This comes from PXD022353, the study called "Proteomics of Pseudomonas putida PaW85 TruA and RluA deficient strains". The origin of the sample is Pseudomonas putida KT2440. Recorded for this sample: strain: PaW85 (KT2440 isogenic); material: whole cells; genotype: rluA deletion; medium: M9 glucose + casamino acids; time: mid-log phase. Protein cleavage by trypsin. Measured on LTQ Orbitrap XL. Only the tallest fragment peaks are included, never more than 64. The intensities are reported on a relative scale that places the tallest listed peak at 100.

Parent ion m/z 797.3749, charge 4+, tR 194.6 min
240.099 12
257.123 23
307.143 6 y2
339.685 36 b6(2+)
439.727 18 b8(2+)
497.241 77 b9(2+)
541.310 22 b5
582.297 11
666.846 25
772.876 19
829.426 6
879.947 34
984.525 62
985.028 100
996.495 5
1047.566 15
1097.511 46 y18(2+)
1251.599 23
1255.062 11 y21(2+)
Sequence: RVDAVHAEDPEALIRADMLEEFEQDC(+57.02)K
Match confidence: 0.60
Other candidates: none close
Observed mass: 3185.470 Da